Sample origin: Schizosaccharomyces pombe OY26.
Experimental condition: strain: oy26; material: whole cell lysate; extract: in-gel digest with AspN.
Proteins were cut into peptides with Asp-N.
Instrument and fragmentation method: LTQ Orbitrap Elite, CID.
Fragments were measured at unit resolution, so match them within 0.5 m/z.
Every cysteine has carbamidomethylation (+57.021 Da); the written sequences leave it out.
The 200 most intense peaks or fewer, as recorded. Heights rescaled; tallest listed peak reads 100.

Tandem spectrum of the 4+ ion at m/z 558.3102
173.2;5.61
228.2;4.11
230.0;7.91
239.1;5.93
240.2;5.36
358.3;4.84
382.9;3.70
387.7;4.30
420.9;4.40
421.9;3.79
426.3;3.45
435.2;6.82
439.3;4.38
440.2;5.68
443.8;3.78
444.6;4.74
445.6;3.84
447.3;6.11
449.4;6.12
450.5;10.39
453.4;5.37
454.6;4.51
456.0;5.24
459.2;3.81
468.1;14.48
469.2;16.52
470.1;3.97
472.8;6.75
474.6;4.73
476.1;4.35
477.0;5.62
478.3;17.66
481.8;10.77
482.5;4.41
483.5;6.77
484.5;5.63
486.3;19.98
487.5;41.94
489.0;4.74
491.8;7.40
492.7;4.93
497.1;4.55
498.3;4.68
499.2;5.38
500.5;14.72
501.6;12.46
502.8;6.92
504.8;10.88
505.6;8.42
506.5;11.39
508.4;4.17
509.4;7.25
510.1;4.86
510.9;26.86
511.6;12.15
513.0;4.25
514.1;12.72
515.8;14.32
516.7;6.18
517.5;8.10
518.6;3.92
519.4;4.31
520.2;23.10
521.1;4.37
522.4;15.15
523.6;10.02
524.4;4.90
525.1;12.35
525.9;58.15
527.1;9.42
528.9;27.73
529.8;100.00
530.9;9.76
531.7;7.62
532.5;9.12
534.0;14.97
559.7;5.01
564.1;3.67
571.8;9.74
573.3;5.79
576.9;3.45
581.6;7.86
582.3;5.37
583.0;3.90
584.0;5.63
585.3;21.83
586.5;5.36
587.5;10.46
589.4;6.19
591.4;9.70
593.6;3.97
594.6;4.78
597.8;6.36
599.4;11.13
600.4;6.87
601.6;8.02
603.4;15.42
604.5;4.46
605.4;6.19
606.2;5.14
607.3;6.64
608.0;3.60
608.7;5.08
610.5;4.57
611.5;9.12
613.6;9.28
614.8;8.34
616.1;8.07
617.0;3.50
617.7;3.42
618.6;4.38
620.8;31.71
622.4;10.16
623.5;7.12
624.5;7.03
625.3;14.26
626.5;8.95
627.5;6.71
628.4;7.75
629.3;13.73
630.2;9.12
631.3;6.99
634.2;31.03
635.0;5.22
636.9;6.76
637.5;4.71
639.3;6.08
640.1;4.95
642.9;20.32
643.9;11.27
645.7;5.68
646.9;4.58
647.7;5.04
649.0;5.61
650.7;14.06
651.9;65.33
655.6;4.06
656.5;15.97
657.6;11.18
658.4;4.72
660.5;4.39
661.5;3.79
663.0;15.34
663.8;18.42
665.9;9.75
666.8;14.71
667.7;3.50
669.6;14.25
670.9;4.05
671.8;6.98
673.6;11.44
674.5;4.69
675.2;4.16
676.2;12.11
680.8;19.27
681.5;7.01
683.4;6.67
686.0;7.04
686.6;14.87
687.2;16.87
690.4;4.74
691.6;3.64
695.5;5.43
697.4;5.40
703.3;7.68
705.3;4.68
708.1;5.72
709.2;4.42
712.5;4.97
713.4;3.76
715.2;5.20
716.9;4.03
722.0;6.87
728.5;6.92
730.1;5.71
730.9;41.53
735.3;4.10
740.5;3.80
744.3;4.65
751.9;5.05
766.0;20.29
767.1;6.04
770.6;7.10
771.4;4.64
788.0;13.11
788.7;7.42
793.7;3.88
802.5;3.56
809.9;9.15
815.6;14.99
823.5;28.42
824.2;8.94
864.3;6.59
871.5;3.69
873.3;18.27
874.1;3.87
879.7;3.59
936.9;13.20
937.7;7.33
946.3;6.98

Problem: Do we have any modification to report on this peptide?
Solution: Nope.

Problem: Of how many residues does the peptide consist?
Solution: It contains 21 residues.

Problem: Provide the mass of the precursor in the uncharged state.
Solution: The expression (m/z − 1.00728) × 4 evaluates to 2229.212 Da.

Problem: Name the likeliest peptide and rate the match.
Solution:
1. DGAKVHRELRNAINAVQKGPG, probability 99%

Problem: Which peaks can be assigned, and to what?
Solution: y4 at 358.3, y5 at 486.3, b14+++ at 525.9, y6 at 585.3, y6 isotope at 586.5, y17+++ at 620.8, y7 at 656.5, y13++ at 669.6, b13++ at 730.9, b14++ at 788.0, b15++ at 823.5, b16++ at 873.3, b17++ at 936.9

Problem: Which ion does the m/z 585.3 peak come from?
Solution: It is y6 at m/z 585.3: the last 6 residues (VQKGPG), charge 1+.

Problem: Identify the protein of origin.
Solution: Mannan polymerase complex subunit mnn9 (mnn9, O36022), residues 106 to 126.

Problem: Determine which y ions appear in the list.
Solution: y4, y5, y6, y7, y13 and y17.

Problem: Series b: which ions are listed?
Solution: b13, b14, b15, b16 and b17.